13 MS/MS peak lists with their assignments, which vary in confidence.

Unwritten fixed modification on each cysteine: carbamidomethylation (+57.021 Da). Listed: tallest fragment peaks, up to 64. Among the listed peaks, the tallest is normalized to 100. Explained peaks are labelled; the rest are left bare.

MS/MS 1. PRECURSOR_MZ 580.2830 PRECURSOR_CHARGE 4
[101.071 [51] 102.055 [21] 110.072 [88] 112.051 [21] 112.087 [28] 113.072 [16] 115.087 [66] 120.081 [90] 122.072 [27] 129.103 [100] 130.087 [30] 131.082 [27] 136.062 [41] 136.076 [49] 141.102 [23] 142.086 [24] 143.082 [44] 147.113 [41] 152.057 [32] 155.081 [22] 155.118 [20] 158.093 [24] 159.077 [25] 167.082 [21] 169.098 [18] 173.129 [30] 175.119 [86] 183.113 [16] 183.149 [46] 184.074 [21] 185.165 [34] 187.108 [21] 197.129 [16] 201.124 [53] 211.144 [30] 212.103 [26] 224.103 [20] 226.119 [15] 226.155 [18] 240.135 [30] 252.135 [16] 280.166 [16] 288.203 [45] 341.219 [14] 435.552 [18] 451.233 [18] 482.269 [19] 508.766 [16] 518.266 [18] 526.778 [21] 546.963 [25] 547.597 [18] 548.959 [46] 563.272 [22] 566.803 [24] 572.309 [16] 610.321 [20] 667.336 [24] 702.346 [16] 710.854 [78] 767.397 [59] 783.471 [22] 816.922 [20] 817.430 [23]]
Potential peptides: no confident match

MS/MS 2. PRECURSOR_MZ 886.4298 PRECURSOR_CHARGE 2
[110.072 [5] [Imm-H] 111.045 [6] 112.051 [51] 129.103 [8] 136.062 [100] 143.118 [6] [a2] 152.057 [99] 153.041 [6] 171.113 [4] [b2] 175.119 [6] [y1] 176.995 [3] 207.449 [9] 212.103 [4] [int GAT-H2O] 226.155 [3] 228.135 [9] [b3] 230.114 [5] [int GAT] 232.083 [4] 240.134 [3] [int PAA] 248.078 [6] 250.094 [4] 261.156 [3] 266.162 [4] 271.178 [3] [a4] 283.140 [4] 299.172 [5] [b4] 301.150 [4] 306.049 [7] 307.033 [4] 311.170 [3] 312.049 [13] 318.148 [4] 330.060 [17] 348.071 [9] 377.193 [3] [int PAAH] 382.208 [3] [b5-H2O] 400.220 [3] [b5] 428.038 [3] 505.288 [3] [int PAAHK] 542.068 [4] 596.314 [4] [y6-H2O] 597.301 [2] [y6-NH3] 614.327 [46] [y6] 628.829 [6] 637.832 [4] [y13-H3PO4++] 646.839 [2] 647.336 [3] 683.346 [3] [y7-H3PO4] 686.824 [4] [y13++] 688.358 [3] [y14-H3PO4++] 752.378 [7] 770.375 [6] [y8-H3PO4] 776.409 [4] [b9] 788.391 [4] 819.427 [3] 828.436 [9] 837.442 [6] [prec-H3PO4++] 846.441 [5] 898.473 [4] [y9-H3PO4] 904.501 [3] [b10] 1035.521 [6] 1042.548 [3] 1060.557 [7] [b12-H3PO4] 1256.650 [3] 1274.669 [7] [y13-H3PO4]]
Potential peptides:
1) AVGATPAAHKSS(ph)PPSASR (probable, 95%)

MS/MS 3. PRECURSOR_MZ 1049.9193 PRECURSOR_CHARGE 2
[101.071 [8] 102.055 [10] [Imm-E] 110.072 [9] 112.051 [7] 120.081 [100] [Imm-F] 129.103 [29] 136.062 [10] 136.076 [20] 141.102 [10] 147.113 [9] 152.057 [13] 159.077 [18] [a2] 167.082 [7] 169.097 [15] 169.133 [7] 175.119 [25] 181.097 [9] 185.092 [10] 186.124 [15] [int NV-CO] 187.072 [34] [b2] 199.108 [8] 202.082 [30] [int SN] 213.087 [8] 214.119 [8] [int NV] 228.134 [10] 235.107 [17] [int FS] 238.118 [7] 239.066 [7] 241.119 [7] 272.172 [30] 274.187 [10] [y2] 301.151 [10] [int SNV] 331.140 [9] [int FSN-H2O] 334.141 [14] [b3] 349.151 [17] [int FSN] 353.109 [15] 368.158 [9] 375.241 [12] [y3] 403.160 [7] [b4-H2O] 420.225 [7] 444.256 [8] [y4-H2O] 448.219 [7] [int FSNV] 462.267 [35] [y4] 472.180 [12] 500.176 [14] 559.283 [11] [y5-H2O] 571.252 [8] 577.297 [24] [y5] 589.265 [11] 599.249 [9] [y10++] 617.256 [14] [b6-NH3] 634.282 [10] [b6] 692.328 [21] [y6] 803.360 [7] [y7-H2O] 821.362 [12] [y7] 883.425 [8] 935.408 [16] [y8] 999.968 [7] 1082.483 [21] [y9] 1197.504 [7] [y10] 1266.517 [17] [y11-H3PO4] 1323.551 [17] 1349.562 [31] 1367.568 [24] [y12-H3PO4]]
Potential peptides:
1) GEFSNVTS(ph)DFNEDDSTRV (probable, 90%)
2) GEFSNVT(ph)SDFNEDDSTRV (unlikely, 5%)
The fragments leave the site open.

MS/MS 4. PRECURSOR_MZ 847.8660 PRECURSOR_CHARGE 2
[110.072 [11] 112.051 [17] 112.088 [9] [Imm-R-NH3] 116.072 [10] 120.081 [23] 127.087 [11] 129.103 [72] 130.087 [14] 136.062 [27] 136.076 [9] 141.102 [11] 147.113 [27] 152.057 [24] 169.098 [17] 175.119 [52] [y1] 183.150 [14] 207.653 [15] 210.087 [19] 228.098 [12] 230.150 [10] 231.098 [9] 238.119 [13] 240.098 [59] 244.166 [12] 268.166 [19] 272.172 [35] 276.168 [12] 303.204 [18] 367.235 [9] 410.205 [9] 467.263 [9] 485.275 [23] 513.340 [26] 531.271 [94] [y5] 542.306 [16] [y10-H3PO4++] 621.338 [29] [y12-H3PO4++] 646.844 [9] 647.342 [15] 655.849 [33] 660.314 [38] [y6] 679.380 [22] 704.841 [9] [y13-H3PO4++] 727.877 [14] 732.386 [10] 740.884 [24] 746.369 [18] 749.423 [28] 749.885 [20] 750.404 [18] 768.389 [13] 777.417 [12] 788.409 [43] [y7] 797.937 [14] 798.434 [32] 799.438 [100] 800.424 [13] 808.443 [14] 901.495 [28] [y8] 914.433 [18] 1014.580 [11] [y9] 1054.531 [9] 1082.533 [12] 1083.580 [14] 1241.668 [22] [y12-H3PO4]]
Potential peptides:
1) STS(ph)SAS(ph)LLKEPAGMR (possible, 60%)
2) S(ph)TSSAS(ph)LLKEPAGMR (unlikely, 25%)
The fragments leave the site open.

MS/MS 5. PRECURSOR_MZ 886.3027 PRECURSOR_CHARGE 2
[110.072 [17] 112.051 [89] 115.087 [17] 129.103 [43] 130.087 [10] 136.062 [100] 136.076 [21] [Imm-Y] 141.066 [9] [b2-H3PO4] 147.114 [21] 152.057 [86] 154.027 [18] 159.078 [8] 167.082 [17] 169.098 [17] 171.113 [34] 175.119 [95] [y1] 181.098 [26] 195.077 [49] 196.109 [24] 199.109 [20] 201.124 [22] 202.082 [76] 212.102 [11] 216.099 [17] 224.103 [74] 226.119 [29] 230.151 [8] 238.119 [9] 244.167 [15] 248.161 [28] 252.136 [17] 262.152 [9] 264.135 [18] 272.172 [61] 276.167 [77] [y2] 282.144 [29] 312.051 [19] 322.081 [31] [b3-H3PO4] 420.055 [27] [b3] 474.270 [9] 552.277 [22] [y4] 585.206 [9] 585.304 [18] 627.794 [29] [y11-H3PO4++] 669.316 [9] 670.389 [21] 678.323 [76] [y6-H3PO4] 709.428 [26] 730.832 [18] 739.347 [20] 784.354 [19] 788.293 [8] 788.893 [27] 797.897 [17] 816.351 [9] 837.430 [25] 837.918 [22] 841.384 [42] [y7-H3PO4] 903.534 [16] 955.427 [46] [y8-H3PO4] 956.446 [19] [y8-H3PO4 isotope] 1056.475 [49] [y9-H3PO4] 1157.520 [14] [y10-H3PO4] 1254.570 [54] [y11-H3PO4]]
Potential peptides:
1) S(ph)AT(ph)PTTNYGS(ph)FETR (confident, 99%)

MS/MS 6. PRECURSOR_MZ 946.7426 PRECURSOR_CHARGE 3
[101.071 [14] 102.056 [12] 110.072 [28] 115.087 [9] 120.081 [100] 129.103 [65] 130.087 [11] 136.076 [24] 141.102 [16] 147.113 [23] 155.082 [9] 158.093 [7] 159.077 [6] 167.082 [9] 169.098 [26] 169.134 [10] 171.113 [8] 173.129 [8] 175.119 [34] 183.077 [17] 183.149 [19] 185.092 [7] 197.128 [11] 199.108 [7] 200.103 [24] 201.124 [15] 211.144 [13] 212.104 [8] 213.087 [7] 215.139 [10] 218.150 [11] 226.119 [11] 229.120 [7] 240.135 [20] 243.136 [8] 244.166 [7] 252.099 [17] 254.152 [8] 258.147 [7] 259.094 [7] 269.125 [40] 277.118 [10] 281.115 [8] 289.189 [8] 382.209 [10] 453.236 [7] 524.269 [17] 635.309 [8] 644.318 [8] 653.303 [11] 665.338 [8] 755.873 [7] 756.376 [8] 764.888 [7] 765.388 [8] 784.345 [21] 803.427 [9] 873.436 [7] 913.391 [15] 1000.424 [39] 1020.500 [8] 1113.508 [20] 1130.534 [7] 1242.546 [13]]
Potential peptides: no confident match

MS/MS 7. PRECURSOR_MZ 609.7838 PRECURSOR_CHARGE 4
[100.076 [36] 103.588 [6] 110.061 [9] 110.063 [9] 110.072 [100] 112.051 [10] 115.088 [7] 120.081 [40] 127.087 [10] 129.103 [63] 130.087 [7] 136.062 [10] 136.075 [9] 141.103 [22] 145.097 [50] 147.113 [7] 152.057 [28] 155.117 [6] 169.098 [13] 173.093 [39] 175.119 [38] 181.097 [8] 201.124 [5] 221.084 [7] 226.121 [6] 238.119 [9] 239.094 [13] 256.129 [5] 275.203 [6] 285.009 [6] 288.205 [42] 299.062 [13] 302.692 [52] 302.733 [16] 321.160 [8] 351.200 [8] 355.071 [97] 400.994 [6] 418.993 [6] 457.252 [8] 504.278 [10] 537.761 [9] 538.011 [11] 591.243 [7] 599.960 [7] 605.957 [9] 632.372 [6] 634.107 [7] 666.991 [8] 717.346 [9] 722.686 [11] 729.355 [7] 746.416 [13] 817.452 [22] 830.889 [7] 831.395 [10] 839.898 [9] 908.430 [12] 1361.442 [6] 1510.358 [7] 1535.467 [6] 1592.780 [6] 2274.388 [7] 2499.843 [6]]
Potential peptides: unknown

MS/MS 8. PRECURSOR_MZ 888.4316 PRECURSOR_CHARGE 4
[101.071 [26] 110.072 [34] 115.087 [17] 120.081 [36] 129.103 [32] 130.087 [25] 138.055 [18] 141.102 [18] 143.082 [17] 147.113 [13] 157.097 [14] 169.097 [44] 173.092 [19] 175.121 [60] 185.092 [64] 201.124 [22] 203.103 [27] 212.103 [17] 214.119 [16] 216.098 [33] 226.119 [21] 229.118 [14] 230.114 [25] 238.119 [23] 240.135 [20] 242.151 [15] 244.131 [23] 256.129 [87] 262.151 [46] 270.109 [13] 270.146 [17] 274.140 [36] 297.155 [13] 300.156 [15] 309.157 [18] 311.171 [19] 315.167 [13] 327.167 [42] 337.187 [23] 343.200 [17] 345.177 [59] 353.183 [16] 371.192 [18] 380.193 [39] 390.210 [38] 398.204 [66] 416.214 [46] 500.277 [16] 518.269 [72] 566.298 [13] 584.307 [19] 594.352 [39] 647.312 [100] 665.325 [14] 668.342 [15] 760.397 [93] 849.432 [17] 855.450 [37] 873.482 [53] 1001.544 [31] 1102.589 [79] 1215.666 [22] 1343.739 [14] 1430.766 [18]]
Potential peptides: unassigned

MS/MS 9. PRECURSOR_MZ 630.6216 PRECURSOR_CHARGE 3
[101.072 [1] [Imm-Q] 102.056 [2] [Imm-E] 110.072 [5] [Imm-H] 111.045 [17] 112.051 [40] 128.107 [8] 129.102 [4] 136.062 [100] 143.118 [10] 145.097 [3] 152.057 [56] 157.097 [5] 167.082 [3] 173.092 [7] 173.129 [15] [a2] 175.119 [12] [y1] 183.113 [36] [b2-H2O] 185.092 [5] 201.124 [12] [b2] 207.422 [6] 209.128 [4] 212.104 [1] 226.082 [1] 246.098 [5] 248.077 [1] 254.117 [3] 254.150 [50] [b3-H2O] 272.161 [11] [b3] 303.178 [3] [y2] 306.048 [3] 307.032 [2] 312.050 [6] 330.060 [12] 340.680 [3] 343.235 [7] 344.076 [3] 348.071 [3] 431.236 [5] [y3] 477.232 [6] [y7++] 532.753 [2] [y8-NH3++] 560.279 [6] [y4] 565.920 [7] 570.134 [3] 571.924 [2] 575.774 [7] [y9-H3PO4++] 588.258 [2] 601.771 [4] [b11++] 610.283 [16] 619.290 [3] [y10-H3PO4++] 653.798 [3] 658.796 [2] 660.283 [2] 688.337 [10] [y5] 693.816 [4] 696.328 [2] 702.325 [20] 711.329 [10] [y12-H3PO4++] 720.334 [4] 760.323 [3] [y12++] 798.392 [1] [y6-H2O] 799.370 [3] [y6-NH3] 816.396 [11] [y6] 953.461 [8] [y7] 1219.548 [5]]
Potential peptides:
1) VTAVPSSS(ph)QHQQEQQR (probable, 85%)
2) VTAVPSS(ph)SQHQQEQQR (unlikely, 10%)
The fragments leave the site open.

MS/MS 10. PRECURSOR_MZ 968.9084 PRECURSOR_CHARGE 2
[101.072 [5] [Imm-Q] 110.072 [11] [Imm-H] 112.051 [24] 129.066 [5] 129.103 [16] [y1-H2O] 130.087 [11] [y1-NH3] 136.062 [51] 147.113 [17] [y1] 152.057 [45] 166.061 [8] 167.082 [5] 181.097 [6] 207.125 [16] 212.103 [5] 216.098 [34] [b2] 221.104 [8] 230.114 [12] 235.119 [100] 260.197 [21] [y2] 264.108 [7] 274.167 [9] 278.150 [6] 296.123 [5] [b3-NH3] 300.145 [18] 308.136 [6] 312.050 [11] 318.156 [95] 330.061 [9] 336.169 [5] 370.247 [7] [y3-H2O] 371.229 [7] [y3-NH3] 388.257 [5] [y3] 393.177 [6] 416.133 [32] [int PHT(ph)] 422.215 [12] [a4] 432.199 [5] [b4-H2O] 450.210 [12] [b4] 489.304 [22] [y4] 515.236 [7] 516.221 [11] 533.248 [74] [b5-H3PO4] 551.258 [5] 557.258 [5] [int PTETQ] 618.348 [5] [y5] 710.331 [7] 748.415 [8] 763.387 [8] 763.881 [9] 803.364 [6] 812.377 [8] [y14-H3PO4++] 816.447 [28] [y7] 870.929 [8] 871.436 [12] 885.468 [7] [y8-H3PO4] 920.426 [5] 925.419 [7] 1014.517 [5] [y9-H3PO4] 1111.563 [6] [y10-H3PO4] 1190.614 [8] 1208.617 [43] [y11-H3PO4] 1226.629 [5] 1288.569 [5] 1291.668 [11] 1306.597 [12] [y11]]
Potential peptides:
1) TNPHT(ph)PPES(ph)PTETQIK (confident, 99%)

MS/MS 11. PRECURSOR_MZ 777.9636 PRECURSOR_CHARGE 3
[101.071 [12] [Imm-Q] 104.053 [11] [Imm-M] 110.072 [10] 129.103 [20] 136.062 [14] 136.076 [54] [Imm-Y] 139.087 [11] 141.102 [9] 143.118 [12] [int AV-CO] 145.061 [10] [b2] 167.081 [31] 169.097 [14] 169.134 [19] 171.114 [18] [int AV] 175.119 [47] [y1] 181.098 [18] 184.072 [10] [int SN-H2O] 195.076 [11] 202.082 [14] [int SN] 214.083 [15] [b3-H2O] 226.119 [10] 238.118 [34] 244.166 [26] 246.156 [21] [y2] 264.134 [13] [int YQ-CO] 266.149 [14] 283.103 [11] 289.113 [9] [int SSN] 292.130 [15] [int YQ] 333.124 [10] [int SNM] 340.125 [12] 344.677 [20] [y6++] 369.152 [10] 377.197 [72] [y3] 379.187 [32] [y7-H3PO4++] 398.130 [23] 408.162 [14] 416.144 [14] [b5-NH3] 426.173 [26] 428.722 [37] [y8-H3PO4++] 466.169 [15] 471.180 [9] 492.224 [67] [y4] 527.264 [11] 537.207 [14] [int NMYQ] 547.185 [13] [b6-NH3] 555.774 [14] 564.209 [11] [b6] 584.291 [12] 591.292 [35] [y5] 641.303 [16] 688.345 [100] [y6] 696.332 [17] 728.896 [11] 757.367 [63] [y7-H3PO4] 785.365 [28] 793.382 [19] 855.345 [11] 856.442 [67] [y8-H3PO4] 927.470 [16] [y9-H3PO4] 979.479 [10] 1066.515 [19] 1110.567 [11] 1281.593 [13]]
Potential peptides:
1) GSSSNMYQGGGGS(ph)GAVS(ph)PVDMAR (confident, 98%)

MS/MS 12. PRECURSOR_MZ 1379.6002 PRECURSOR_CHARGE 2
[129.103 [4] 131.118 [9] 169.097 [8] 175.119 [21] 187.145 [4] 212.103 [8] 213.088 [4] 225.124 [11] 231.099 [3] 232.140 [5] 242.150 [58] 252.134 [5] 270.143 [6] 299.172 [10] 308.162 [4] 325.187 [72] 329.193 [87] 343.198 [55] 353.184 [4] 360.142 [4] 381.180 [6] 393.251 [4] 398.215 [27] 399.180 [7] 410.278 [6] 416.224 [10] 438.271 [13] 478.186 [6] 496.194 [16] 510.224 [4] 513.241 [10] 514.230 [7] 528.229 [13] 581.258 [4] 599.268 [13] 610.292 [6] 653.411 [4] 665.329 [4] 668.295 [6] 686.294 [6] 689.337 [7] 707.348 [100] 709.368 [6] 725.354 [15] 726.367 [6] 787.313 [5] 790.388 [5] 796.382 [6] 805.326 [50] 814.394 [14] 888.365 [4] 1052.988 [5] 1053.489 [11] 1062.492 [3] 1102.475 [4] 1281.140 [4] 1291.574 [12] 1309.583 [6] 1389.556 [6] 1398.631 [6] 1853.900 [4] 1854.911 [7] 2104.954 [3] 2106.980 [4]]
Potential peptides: none found

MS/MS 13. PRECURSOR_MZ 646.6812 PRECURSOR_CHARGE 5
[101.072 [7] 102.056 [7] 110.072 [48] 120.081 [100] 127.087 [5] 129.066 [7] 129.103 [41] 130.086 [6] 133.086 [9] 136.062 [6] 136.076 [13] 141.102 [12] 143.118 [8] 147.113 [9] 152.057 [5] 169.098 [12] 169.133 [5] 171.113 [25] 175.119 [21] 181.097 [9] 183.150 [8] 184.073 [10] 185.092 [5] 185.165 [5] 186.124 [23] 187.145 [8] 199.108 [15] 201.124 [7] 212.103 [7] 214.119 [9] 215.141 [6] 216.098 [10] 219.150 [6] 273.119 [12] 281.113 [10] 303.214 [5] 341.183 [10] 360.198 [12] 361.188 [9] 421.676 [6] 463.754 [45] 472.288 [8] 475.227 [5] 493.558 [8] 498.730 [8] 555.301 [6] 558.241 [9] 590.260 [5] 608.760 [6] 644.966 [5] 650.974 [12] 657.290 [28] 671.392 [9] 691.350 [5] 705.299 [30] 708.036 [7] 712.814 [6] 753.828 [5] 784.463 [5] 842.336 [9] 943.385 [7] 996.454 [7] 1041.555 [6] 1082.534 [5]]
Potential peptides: no confident match

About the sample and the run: The biological source of the sample is Neurospora crassa. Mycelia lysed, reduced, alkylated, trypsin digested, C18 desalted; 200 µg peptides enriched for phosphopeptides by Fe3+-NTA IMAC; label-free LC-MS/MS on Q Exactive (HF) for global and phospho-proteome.